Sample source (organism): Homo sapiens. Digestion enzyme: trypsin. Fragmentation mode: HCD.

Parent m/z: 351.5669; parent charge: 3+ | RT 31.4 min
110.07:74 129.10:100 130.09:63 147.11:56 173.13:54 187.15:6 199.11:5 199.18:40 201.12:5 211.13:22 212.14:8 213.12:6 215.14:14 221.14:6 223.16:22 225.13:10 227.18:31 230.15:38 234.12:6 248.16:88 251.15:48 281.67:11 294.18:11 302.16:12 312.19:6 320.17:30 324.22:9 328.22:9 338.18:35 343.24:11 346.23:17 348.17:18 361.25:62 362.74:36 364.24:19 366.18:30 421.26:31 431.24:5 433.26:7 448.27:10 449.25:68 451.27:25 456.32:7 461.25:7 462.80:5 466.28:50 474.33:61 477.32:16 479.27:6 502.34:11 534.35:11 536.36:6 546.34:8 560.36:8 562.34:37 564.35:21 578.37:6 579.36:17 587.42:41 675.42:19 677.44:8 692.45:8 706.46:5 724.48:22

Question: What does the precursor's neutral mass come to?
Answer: 1051.679 Da, from (m/z − 1.00728) × 3.

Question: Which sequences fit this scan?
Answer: KSLHLLLTK - high, 99%

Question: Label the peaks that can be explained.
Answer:
imm H: 110.07
y1-H2O+: 129.10
y1-NH3+: 130.09
y1+: 147.11
SL-CO internal: 173.13
LT-CO internal: 187.15
b2-NH3+: 199.11
LL-CO internal: 199.18
SL internal: 201.12
LT internal: 215.14
LH-CO internal: 223.16
b4-NH3++: 225.13
LL internal: 227.18
y2-H2O+: 230.15
y2+: 248.16
LH internal: 251.15
b5-NH3++: 281.67
b3-NH3+: 312.19
SLH-H2O internal: 320.17
LLT internal: 328.22
SLH internal: 338.18
y3-H2O+: 343.24
y3+: 361.25
y6++: 362.74
LHL internal: 364.24
b4-H2O+: 448.27
b4-NH3+: 449.25
SLHL internal: 451.27
y4-H2O+: 456.32
y8++: 462.80
b4+: 466.28
y4+: 474.33
LHLL internal: 477.32
b5-NH3+: 562.34
b5+: 579.36
y5+: 587.42
b6-NH3+: 675.42
b6+: 692.45
y6-H2O+: 706.46
y6+: 724.48

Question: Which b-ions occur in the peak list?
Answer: b4, b5 and b6.

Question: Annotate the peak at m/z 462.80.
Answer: The peak at m/z 462.80 is the ion y8++, which here means the last 8 residues (SLHLLLTK), charge 2+.

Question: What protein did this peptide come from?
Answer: Popeye domain-containing protein 2 (POPDC2, Q9HBU9), residues 217 to 225.